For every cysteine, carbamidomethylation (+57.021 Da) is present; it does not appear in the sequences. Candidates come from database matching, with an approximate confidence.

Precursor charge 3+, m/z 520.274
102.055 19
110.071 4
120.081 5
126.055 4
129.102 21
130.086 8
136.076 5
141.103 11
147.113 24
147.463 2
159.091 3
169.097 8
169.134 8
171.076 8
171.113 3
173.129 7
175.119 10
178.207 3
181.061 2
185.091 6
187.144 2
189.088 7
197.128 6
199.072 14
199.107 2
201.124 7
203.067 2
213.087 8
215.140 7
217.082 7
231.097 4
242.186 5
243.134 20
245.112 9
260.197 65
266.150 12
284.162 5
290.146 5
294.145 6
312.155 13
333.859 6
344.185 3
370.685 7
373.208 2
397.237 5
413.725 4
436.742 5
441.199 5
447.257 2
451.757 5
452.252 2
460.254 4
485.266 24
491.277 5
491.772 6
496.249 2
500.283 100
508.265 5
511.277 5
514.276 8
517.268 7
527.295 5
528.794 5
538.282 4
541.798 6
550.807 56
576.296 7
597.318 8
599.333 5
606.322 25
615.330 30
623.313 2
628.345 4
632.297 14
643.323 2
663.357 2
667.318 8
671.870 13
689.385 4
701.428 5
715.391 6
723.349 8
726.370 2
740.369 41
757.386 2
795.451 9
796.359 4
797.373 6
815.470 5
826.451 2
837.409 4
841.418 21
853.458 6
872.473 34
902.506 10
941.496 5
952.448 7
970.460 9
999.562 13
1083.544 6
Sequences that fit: {"ESLETPSNGRIDIK": "99%"}
Chemical formula: C65H111N19O25; Explained intensity: 56%; Backbone bonds with an ion: 10 of 13
Ion assignments:
* 500.283 = y9^2
* 260.197 = y2
* 550.807 = y10^2
* 615.330 = y11^2
* 606.322 = y11-H2O^2
* 147.113 = y1
* 129.102 = y1-H2O
* 243.134 = int LE
* 102.055 = a1
* 199.072 = b2-H2O
* 312.155 = b3-H2O
* 999.562 = y9
* 671.870 = y12^2
* 902.506 = y8
* 130.086 = y1-NH3
* 514.276 = parent-H2O^3
* 213.087 = int ET-H2O
* 173.129 = int SL-CO
* 217.082 = b2
* 189.088 = a2
* 215.140 = int LE-CO
* 201.124 = int SL
* 185.091 = int PS
* 541.798 = y10-H2O^2
* 491.772 = y9-NH3^2
* 715.391 = y13^2
* 451.757 = y8^2
* 441.199 = b4-H2O
* 242.186 = y2-H2O
* 815.470 = y7
* 491.277 = y9-H2O^2
* 701.428 = y6
* 231.097 = int ET
* 171.113 = int TP-CO
* 344.185 = int LET
* 452.252 = y8^2+i
* 663.357 = y12-NH3^2
* 199.107 = int TP

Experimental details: Sample details: run type: standard; material: synthetic tryptic peptide pool. The instrument was Orbitrap Fusion ETD, and the fragmentation method was HCD. The sample consists of synthetic peptides.